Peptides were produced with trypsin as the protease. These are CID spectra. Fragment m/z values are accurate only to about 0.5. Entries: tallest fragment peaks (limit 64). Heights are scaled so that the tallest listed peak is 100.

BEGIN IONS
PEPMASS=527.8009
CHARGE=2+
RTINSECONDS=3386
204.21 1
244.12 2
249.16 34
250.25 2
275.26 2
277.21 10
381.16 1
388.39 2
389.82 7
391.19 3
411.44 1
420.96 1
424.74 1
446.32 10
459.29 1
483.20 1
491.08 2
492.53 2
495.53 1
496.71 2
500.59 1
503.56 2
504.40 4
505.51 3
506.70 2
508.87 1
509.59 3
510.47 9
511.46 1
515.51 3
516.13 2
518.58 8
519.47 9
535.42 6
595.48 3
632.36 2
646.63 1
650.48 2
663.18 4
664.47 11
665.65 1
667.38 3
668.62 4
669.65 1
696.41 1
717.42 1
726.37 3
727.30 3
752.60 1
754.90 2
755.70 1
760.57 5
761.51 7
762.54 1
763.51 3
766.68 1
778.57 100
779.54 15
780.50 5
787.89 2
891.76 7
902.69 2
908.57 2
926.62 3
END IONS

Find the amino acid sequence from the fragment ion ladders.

Precursor at m/z 527.8009 and 2+, hence neutral mass 1053.587 Da.

Reading from the C-terminal end, the y series starts at water plus a proton (19.018):
y2 275.26: +256.24 = possibly K/Q + K/Q
y4 535.42: +260.16 = a gap, perhaps E + M, or F + L/I, or L/I + M(+15.99), or P + Y
y5 664.47: +129.05 = E
y6 778.57: +114.10 = N
From the final y ion to the full peptide (MH+): 276.02 = a gap, perhaps E + F, or E + M(+15.99), or L/I + Y

b series, N-terminal end first, starting from the mass of a proton (1.007):
b2 277.21: +276.20 = a gap, perhaps E + F, or E + M(+15.99), or L/I + Y
b3 391.19: +113.98 = N
b5 667.38: +276.19 = a gap, perhaps E + F, or E + M(+15.99), or L/I + Y
b6 780.50: +113.12 = L/I
Between the last b ion and the whole peptide (MH+ - H2O): 256.08 = possibly K/Q + K/Q

Between the cleavages of b 667.38 and y 535.42, by the precursor mass: 147.20 = F

Together the steps give (276.20 Da)NEFL(256.24 Da), with each open stretch written as its mass. Leu and Ile weigh the same, so both are written L.

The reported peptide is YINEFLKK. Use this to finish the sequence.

The gap of 276.20 is YI, calculated 276.147.
The gap of 256.24 is KK, calculated 256.190.
Whole peptide: calculated 1053.586 Da, measured 1053.587.

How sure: firm
Peak identities: 778.57 [y6]; 249.16 [a2]; 779.54 [y6 M+1]; 664.47 [y5]; 446.32 [y7++]; 277.21 [b2]; 389.82 [y6++]; 761.51 [y6-NH3]; 535.42 [y4]; 760.57 [y6-H2O]; 780.50 [b6]; 667.38 [b5]; 391.19 [b3]; 763.51 [b6-NH3]; 275.26 [y2]; 665.65 [y5 M+1]